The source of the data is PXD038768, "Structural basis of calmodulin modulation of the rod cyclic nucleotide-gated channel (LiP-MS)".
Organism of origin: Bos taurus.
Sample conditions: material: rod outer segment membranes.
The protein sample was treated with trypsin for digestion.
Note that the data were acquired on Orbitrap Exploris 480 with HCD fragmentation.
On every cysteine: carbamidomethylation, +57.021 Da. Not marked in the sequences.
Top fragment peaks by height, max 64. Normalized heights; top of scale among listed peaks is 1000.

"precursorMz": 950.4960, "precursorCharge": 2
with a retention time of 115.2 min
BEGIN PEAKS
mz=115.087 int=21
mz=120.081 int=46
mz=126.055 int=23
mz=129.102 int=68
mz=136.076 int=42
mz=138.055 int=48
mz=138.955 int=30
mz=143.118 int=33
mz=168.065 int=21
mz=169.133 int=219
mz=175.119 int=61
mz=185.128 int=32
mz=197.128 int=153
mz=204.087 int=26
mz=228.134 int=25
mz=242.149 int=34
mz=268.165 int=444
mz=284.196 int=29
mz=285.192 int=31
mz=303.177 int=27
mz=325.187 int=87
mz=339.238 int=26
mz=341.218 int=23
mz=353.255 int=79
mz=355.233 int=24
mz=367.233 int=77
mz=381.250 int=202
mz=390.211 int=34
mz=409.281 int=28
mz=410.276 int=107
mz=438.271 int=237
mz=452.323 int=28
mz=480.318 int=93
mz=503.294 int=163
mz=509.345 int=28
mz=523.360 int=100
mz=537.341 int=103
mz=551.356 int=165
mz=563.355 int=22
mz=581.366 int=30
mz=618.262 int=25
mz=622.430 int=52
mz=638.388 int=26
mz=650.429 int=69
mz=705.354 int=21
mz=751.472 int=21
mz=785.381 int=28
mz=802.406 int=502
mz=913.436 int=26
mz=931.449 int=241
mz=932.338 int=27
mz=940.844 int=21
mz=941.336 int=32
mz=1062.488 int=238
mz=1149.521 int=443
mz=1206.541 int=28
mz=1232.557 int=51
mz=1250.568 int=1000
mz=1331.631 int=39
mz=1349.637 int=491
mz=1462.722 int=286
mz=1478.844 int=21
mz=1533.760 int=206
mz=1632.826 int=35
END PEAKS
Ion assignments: 175.12 is y1 +R, 303.18 is y3 +GA, 390.21 is y4 +S, 503.29 is y5 +L, 705.35 is y7 +SD, 802.41 is y8 +P, 931.45 is y9 +E, 1062.49 is y10 +M, 1149.52 is y11 +S, 1250.57 is y12 +T, 1349.64 is y13 +V, 1462.72 is y14 +L, 1533.76 is y15 +A, 1632.83 is y16 +V, 268.17 is b3 +GLP, 367.23 is b4 +V, 438.27 is b5 +A, 551.36 is b6 +L, 650.43 is b7 +V, 751.47 is b8 +T, 785.38 is y8-NH3, 913.44 is y9-H2O, 1232.56 is y12-H2O, 1331.63 is y13-H2O, 143.12 is a2, 339.24 is a4, 410.28 is a5, 523.36 is a6, 622.43 is a7, 169.13 is int(PV-CO), 185.13 is int(AL), 197.13 is int(PV), 284.20 is int(VAL), 381.25 is int(LPVA), 480.32 is int(PVALV), 581.37 is int(PVALVT)
Peptide call: GLPVALVTSMEPSDLSGAR
Probability correct: 99%
Competing matches: nothing close
PTMs: none | Precursor mass error: +0.1 ppm | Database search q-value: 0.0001 | Organism: Bos taurus | Precursor neutral mass: 1898.977 Da